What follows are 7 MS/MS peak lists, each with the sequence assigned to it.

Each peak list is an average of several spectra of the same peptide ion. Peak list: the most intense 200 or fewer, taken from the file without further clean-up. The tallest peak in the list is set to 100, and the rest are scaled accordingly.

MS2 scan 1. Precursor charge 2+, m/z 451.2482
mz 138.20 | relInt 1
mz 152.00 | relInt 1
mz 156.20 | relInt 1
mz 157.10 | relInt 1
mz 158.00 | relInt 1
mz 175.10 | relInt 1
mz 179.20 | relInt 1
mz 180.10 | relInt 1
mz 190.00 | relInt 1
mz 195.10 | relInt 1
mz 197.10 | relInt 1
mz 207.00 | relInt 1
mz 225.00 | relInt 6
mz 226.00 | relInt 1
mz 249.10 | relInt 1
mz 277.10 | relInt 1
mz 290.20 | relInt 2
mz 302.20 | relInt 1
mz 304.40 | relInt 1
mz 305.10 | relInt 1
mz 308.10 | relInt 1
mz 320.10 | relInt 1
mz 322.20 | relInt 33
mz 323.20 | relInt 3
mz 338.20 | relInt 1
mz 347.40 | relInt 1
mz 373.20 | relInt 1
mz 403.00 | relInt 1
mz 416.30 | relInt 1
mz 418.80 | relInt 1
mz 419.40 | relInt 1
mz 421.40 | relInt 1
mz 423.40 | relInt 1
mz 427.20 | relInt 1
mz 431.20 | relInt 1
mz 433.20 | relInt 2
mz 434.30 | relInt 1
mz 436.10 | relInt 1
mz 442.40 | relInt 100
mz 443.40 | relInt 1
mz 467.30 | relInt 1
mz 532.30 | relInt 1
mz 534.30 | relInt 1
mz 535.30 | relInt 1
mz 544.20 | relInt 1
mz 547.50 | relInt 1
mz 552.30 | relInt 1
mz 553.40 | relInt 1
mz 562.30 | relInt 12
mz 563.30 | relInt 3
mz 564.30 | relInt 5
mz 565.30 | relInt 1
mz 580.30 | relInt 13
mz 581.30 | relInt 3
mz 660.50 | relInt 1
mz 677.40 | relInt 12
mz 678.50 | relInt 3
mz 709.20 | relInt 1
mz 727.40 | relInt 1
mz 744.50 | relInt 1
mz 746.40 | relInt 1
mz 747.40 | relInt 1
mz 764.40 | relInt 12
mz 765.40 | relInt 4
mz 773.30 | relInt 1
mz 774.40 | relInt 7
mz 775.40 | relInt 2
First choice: HSLLEFR
Estimated confidence: confident, 98%
Next best: nothing close
Calculated monoisotopic mass: 900.4818 Da; Bonds covered: 4 of 6; Order not shown by the fragments: L4-E5, F6-R7
Fragment assignments: 225.00 -> b2+, 322.20 -> y2+, 442.40 -> precursor-H2O++, 562.30 -> b5-H2O+, 564.30 -> y4+, 565.30 -> y4+ iso1, 580.30 -> b5+, 581.30 -> b5+ iso1, 677.40 -> y5+, 678.50 -> y5+ iso1, 764.40 -> y6+, 765.40 -> y6+ iso1

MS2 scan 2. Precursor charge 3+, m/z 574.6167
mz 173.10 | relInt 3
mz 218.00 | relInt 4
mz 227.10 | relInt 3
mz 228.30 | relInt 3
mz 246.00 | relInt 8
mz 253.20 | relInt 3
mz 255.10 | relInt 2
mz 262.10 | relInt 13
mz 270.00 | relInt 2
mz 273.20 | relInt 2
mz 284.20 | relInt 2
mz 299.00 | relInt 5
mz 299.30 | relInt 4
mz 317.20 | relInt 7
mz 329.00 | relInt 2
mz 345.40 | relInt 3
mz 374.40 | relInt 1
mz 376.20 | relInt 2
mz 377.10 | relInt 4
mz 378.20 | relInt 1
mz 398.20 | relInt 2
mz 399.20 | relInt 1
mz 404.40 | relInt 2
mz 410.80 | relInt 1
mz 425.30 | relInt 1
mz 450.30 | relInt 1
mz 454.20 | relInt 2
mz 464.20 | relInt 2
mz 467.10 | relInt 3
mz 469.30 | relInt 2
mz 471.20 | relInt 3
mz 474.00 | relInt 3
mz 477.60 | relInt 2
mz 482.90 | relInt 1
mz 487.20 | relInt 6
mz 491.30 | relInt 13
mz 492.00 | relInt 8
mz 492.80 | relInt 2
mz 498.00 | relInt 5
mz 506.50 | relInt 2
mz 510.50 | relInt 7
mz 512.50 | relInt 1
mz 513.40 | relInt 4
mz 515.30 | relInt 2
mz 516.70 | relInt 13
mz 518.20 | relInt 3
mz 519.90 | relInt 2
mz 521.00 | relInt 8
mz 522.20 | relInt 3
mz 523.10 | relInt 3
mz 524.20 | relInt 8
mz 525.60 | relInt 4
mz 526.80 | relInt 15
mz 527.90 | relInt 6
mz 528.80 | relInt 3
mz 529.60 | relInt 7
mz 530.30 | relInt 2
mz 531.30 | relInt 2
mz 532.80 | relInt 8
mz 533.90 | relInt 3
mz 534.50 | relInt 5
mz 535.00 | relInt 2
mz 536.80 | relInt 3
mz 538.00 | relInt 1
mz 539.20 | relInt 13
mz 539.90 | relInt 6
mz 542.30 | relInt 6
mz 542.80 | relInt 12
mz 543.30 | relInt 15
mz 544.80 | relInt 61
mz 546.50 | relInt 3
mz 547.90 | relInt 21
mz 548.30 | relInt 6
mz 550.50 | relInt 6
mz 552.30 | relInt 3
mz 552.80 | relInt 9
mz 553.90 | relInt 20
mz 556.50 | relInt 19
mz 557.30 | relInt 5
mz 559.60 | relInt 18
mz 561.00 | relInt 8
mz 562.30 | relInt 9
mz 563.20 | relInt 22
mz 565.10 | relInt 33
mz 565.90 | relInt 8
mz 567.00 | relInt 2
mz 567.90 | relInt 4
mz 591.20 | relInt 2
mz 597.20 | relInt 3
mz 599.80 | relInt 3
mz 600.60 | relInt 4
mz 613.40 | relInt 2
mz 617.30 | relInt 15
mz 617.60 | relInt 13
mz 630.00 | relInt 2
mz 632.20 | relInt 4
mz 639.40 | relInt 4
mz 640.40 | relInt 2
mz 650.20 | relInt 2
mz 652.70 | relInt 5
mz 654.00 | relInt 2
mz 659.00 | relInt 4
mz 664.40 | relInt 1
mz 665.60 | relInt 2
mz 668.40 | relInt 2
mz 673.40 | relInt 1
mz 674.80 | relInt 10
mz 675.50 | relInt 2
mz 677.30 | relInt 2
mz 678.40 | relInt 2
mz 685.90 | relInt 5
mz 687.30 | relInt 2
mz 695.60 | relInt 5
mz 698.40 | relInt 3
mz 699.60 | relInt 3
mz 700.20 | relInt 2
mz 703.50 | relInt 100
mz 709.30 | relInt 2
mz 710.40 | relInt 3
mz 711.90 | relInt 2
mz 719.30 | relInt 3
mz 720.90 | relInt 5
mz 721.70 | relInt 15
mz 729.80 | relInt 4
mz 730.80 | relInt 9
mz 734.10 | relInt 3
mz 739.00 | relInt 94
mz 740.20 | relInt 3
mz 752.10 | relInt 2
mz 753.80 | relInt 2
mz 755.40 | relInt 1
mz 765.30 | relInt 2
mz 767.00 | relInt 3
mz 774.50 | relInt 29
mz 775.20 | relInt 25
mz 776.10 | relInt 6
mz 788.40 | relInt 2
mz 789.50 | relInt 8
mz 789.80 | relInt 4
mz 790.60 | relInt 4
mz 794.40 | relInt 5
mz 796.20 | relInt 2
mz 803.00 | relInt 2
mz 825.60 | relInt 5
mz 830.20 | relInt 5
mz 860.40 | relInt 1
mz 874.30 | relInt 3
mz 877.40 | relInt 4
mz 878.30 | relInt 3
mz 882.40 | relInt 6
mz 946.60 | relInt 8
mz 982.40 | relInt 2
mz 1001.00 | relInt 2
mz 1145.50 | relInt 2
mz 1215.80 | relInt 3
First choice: C(cam)TIPYSPYFYIAAR
Estimated confidence: probable, 90%
Next best: nothing close
Calculated monoisotopic mass: 1720.8283 Da; Bonds covered: 7 of 13; Order not shown by the fragments: C1-T2, P4-Y8, Y10-I11
Fragment assignments: 262.10 -> b2+, 317.20 -> y3+, 492.00 -> b8++, 556.50 -> b9-H2O++, 565.10 -> b9++, 674.80 -> y11++, 703.50 -> b11++, 730.80 -> y12++, 739.00 -> b12++, 774.50 -> b13++

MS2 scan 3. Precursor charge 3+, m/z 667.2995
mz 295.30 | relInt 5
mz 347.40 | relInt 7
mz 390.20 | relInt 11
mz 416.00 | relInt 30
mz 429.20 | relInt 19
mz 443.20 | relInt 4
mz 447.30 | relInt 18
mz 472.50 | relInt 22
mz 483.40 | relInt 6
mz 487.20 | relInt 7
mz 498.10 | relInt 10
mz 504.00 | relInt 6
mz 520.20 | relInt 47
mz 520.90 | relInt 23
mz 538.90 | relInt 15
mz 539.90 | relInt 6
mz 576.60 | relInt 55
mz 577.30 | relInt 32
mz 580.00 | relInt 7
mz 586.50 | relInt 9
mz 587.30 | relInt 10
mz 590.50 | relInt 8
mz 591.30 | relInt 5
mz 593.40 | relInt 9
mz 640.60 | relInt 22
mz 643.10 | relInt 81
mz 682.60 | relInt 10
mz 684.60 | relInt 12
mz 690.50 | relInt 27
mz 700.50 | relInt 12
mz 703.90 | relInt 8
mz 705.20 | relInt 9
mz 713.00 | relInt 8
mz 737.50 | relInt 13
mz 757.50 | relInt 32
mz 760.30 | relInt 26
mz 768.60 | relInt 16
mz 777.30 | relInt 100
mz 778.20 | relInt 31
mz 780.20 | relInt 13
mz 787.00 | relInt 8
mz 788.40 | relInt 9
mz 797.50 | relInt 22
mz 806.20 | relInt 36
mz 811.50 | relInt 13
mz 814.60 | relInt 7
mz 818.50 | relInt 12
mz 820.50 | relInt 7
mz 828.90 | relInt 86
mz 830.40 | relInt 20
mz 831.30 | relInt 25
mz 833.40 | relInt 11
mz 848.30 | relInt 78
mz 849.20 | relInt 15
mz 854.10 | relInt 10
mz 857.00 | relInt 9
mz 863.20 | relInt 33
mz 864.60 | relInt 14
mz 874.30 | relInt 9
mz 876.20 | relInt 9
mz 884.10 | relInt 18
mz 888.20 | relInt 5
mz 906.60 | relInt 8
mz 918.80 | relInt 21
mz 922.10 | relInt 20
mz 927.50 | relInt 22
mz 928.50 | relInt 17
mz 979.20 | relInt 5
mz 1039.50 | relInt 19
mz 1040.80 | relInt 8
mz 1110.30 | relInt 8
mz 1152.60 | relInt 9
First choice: DEEHQTADLLASNEGNEK
Estimated confidence: confident, 99%
Next best: nothing close
Calculated monoisotopic mass: 1998.8767 Da; Bonds covered: 10 of 17; Order not shown by the fragments: D1-A7, D8-L9
Fragment assignments: 390.20 -> y3+, 429.20 -> y4-H2O+, 447.30 -> y4+, 520.20 -> b9++, 576.60 -> y5+ or b10++, 690.50 -> y6+, 703.90 -> b13-H2O++, 713.00 -> b13++, 760.30 -> y7-NH3+, 768.60 -> b14-H2O++, 777.30 -> y7+, 778.20 -> y7+ iso1, 806.20 -> b15++, 811.50 -> b7+, 830.40 -> y8-H2O+, 848.30 -> y8+, 849.20 -> y8+ iso1, 854.10 -> b16-H2O++, 863.20 -> b16++, 927.50 -> b17++, 1039.50 -> b9+, 1152.60 -> b10+

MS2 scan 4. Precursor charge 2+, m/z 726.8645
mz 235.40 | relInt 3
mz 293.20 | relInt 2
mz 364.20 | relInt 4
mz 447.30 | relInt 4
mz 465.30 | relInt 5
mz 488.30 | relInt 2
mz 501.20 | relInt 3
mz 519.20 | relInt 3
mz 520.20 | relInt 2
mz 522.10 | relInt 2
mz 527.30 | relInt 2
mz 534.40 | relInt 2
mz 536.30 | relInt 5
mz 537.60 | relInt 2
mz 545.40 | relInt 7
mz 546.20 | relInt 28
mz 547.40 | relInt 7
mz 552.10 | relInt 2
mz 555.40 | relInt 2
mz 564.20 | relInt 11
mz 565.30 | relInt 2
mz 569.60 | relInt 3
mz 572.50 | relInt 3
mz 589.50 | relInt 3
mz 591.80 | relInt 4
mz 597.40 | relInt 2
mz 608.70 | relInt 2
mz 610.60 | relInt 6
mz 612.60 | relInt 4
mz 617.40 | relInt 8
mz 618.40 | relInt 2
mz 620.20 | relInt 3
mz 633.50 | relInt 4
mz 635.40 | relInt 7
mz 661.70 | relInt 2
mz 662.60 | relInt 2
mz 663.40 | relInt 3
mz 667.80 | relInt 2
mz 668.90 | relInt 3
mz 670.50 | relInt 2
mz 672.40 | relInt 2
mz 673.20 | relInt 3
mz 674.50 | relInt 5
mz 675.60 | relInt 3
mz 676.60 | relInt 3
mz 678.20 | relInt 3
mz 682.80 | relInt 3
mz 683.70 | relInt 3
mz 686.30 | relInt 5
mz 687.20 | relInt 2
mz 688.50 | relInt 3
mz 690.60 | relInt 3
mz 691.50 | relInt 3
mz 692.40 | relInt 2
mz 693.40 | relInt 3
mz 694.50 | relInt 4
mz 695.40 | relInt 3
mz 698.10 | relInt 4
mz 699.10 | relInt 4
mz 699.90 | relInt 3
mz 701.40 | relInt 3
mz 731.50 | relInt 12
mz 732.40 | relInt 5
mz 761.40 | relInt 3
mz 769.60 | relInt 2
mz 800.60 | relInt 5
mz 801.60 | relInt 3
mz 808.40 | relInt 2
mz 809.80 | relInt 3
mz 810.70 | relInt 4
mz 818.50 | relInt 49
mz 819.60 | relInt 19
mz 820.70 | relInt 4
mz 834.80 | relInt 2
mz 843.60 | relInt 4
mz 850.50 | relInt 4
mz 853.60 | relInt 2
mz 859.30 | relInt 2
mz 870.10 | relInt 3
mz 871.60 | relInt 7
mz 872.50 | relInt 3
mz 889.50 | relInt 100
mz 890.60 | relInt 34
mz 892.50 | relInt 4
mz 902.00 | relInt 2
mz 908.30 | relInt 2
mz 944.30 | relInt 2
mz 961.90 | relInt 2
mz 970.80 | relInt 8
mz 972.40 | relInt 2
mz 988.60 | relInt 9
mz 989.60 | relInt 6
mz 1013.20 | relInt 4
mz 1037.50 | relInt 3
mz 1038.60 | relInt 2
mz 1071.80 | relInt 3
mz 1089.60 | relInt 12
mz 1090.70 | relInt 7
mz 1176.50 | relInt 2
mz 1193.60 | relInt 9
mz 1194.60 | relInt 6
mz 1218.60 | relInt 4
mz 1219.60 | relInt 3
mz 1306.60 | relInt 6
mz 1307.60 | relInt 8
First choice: AYETVASGEEGVLK
Estimated confidence: confident, 99%
Next best: nothing close
Calculated monoisotopic mass: 1451.7144 Da; Bonds covered: 11 of 13; Order not shown by the fragments: A1-Y2, G11-V12
Fragment assignments: 364.20 -> b3+, 447.30 -> b4-H2O+, 465.30 -> b4+, 536.30 -> a5+, 545.40 -> y5+, 546.20 -> b5-H2O+, 564.20 -> b5+, 565.30 -> b5+ iso1, 617.40 -> b6-H2O+, 618.40 -> b6-H2O+ iso1, 635.40 -> b6+, 674.50 -> y6+, 731.50 -> y7+, 732.40 -> y7+ iso1, 761.40 -> b8-H2O+, 818.50 -> y8+, 819.60 -> y8+ iso1, 871.60 -> y9-H2O+, 889.50 -> y9+, 890.60 -> y9+ iso1, 988.60 -> y10+, 989.60 -> y10+ iso1, 1037.50 -> b10+, 1038.60 -> b10+ iso1, 1089.60 -> y11+, 1090.70 -> y11+ iso1, 1193.60 -> b12+, 1194.60 -> b12+ iso1, 1218.60 -> y12+, 1219.60 -> y12+ iso1, 1306.60 -> b13+

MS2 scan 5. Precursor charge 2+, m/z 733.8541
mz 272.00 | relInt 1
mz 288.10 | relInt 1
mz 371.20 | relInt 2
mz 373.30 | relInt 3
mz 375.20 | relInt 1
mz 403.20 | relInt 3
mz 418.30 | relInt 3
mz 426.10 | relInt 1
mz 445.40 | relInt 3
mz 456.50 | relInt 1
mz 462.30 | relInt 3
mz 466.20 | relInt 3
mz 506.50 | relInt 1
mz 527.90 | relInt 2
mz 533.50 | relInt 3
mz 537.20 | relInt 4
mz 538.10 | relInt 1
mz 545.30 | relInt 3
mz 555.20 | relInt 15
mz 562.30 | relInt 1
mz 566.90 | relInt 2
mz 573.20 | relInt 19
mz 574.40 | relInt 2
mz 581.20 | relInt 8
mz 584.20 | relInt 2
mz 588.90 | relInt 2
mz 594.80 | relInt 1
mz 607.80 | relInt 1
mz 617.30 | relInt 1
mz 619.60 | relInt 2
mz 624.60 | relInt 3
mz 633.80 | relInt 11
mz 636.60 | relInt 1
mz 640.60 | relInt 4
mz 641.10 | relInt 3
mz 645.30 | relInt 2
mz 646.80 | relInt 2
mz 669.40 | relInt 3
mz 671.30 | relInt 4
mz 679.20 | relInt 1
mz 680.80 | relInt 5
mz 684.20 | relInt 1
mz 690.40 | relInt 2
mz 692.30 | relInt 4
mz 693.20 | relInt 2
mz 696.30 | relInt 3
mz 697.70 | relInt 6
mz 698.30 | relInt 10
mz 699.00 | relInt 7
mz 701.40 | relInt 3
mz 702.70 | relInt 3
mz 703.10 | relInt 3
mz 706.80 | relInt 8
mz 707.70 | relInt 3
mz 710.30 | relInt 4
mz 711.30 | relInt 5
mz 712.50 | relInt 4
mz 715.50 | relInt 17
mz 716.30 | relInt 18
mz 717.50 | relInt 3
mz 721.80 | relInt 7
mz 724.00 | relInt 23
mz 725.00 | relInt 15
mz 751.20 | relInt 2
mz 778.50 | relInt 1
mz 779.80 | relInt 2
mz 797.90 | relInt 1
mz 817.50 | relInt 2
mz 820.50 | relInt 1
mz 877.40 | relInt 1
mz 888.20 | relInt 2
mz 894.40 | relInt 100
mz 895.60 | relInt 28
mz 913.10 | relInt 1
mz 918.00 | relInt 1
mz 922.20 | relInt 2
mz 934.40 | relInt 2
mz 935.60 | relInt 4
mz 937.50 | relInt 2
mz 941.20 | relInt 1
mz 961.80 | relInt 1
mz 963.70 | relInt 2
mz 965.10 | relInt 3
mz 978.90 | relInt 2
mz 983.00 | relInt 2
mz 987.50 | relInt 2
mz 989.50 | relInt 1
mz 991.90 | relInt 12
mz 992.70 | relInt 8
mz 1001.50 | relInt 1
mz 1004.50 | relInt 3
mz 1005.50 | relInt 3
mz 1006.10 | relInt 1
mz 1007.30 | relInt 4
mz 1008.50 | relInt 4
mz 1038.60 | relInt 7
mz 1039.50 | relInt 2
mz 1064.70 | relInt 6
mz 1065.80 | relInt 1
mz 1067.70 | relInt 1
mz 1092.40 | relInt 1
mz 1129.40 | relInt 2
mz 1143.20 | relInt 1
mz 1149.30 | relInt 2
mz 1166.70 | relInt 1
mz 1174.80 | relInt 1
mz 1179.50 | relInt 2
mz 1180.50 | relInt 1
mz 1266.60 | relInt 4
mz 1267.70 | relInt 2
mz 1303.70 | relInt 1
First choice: AESDGLPTYASVEK
Estimated confidence: confident, 99%
Next best: nothing close
Calculated monoisotopic mass: 1465.6937 Da; Bonds covered: 7 of 13; Order not shown by the fragments: S3-D4, G5-L6, P7-T8, S11-K14
Fragment assignments: 403.20 -> b4+, 462.30 -> y4+, 545.30 -> a6+, 555.20 -> b6-H2O+, 573.20 -> b6+, 581.20 -> y11-H2O++, 633.80 -> y12++, 696.30 -> y6+, 698.30 -> y13++, 894.40 -> y8+, 895.60 -> y8+ iso1, 934.40 -> b9+, 1266.60 -> y12+, 1267.70 -> y12+ iso1

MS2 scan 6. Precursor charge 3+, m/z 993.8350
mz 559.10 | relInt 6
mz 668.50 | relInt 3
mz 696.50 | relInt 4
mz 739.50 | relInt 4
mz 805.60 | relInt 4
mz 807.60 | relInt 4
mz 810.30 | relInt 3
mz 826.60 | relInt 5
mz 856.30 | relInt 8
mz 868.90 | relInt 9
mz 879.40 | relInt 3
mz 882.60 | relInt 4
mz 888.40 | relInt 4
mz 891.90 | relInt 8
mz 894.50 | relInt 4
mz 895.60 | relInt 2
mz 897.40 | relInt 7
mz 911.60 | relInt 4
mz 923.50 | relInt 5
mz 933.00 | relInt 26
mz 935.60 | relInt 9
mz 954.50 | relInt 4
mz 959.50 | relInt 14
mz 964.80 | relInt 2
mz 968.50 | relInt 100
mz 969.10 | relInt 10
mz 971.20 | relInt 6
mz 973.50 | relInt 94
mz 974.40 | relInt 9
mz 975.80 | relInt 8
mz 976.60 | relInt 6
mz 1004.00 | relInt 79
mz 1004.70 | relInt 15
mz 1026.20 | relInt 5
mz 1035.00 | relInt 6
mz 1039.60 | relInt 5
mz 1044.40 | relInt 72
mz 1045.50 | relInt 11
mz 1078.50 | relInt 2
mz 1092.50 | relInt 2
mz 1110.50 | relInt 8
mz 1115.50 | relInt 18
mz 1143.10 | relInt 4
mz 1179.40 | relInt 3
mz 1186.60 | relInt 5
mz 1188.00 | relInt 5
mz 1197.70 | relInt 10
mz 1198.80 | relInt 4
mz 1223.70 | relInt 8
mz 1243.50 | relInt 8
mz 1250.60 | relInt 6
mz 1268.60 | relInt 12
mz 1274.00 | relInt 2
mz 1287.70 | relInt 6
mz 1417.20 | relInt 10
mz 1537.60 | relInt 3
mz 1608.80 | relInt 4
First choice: ELLLNIGSAGAASAPTAAGAGAAAPAEAAEEEK
Estimated confidence: confident, 99%
Next best: nothing close
Calculated monoisotopic mass: 2978.4833 Da; Bonds covered: 14 of 32; Order not shown by the fragments: E1-I6, G7-A9, G10-A11, P15-A18, G19-A20, P25-A28, E30-K33
Fragment assignments: 696.50 -> b6+, 856.30 -> y19++, 868.90 -> b20++, 888.40 -> b21-H2O++, 891.90 -> y20++, 894.50 -> b9-NH3+, 895.60 -> b9-NH3+ iso1, 897.40 -> b21++, 911.60 -> b9+, 933.00 -> b22++, 935.60 -> y21++, 959.50 -> b23-H2O++, 968.50 -> b10+ or b23++, 971.20 -> y22++, 973.50 -> y9+, 974.40 -> y9+ iso1, 1004.00 -> b24++, 1035.00 -> y24++, 1039.60 -> b11+, 1044.40 -> y10+, 1045.50 -> y10+ iso1, 1092.50 -> b12-H2O+, 1110.50 -> b12+, 1115.50 -> y11+, 1186.60 -> y12+, 1188.00 -> b28++, 1197.70 -> b13+, 1198.80 -> b13+ iso1, 1223.70 -> b29++, 1243.50 -> y13+, 1250.60 -> b14-H2O+, 1268.60 -> b14+, 1608.80 -> b18+

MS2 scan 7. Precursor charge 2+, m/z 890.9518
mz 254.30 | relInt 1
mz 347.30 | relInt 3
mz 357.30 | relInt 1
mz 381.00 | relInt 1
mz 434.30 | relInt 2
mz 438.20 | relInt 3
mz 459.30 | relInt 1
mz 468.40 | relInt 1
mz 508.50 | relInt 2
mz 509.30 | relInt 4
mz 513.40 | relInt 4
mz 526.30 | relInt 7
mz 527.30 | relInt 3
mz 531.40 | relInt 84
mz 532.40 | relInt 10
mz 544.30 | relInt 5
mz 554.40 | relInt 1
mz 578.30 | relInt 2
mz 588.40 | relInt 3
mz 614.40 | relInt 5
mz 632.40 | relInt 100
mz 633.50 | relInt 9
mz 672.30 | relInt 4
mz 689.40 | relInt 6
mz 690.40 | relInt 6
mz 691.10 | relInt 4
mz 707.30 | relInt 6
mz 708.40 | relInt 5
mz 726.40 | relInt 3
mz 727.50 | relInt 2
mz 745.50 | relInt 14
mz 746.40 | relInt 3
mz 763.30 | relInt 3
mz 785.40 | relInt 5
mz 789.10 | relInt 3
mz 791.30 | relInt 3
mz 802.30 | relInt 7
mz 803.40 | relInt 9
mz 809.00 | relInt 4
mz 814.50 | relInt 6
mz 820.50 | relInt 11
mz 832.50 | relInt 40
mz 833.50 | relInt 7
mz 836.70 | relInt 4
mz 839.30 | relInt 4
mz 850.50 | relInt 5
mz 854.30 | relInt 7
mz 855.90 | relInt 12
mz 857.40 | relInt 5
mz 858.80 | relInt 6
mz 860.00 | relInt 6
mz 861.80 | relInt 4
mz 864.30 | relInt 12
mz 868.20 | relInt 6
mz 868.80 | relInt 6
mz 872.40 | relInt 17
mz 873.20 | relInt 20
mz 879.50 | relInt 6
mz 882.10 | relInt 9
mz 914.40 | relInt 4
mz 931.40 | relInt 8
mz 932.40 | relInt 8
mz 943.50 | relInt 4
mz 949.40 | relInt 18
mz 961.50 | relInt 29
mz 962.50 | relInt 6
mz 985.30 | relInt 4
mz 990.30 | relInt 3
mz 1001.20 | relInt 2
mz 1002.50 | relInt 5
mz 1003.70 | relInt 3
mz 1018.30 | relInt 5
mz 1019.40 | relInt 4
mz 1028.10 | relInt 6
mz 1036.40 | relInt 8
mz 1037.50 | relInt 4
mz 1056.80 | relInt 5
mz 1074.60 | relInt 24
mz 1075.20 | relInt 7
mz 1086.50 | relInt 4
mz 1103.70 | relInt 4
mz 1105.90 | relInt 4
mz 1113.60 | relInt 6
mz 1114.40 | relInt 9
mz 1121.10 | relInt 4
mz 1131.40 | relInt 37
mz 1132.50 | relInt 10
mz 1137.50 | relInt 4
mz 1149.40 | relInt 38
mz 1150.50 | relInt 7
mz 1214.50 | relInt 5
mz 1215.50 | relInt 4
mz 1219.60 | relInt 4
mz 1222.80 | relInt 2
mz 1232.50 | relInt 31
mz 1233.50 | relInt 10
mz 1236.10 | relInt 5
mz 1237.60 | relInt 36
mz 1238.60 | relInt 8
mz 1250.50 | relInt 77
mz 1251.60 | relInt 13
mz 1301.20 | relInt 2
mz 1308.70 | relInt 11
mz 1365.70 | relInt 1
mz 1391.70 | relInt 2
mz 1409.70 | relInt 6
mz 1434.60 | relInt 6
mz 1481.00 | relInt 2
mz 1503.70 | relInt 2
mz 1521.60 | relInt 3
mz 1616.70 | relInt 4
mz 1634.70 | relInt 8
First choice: GENATAYLESITPSSLK
Estimated confidence: confident, 99%
Next best: nothing close
Calculated monoisotopic mass: 1779.8891 Da; Bonds covered: 13 of 16; Order not shown by the fragments: G1-A4
Fragment assignments: 347.30 -> y3+, 434.30 -> y4+, 526.30 -> b6-H2O+, 531.40 -> y5+, 532.40 -> y5+ iso1, 544.30 -> b6+, 614.40 -> y6-H2O+, 632.40 -> y6+, 633.50 -> y6+ iso1, 689.40 -> b7-H2O+, 707.30 -> b7+, 745.50 -> y7+, 746.40 -> y7+ iso1, 802.30 -> b8-H2O+, 803.40 -> b8-NH3+, 814.50 -> y8-H2O+, 820.50 -> b8+, 832.50 -> y8+, 833.50 -> y8+ iso1, 882.10 -> precursor-H2O++, 931.40 -> b9-H2O+, 932.40 -> b9-NH3+, 943.50 -> y9-H2O+, 949.40 -> b9+, 961.50 -> y9+, 962.50 -> y9+ iso1, 1036.40 -> b10+, 1037.50 -> b10+ iso1, 1074.60 -> y10+, 1131.40 -> b11-H2O+, 1149.40 -> b11+, 1150.50 -> b11+ iso1, 1219.60 -> y11-H2O+, 1232.50 -> b12-H2O+, 1233.50 -> b12-H2O+ iso1, 1237.60 -> y11+, 1238.60 -> y11+ iso1, 1250.50 -> b12+, 1251.60 -> b12+ iso1, 1308.70 -> y12+, 1391.70 -> y13-H2O+, 1409.70 -> y13+, 1434.60 -> b14+, 1503.70 -> b15-H2O+, 1521.60 -> b15+, 1616.70 -> b16-H2O+, 1634.70 -> b16+

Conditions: Sample: Schizosaccharomyces pombe. Fragmentation technique: CID. Low-resolution MS/MS; allow 0.5 m/z on fragment masses.